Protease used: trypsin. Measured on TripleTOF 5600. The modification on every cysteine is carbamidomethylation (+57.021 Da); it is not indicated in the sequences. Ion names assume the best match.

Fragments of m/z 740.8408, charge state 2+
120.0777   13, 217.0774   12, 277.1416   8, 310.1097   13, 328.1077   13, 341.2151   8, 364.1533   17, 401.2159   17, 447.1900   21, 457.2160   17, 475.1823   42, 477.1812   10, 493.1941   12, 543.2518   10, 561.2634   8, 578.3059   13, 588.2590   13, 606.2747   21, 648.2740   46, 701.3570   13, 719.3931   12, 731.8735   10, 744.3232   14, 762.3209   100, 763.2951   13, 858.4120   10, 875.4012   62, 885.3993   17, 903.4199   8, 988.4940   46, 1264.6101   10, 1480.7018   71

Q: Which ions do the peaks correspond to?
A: 401.22: y3 | 648.27: y5 | 762.32: y6 | 875.40: y7 | 988.49: y8 | 1264.61: y10 | 493.19: b4 | 606.27: b5 | 744.32: y6-H2O | 328.11: b3-H2O | 475.18: b4-H2O | 588.26: b5-H2O | 701.36: b6-H2O | 903.42: b8-NH3 | 364.15: int. SEF

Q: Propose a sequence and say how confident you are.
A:
#1 ESEFLLNSCPER | near certain

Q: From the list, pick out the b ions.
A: b4 and b5.